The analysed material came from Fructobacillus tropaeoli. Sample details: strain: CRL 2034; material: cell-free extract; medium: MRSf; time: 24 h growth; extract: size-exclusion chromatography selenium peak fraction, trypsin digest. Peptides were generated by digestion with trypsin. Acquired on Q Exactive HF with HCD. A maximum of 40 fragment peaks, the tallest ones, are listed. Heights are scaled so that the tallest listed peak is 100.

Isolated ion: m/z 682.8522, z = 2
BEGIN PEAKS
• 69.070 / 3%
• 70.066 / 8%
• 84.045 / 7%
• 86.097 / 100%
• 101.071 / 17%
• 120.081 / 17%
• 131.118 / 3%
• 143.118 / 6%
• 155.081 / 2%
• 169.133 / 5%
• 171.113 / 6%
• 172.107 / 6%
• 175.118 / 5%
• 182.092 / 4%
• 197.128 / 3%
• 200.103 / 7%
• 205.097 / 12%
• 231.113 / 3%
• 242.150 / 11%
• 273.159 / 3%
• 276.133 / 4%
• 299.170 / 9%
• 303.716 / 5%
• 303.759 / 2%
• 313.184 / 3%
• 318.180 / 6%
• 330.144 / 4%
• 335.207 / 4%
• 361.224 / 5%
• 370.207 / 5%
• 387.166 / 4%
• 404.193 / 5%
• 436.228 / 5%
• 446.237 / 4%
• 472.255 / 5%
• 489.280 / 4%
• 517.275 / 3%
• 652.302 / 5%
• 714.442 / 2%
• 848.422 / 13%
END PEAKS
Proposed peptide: FGIQAPVSEFNR - 0.99
Monoisotopic mass: 1363.6884 Da
Precursor mass error: +1.0 ppm
Share of listed intensity explained: 82%
Bonds covered: 7 of 11
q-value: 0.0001
Organism: Fructobacillus tropaeoli
Residues whose order the peaks leave open: F1-G2, P6-V7, S8-E9, F10-N11
Identified fragments:
BEGIN PEAKS
• 69.070 / 3% "?"
• 70.066 / 8% "immonium P"
• 84.045 / 7% "immonium E-18"
• 86.097 / 100% "immonium L/I"
• 101.071 / 17% "immonium Q"
• 120.081 / 17% "immonium F"
• 131.118 / 3% "?"
• 143.118 / 6% "GI-28 internal"
• 155.081 / 2% "?"
• 169.133 / 5% "PV-28 internal"
• 171.113 / 6% "GI internal"
• 172.107 / 6% "QA-28 internal"
• 175.118 / 5% "y(1)"
• 182.092 / 4% "?"
• 197.128 / 3% "PV internal"
• 200.103 / 7% "QA internal"
• 205.097 / 12% "b(2)"
• 231.113 / 3% "?"
• 242.150 / 11% "IQ internal"
• 273.159 / 3% "?"
• 276.133 / 4% "?"
• 299.170 / 9% "GIQ internal"
• 303.716 / 5% "?"
• 303.759 / 2% "?"
• 313.184 / 3% "IQA internal"
• 318.180 / 6% "b(3)"
• 330.144 / 4% "?"
• 335.207 / 4% "?"
• 361.224 / 5% "?"
• 370.207 / 5% "GIQA internal"
• 387.166 / 4% "?"
• 404.193 / 5% "?"
• 436.228 / 5% "y(3)"
• 446.237 / 4% "b(4)"
• 472.255 / 5% "?"
• 489.280 / 4% "a(5)"
• 517.275 / 3% "b(5)"
• 652.302 / 5% "y(5)"
• 714.442 / 2% "?"
• 848.422 / 13% "y(7)"
END PEAKS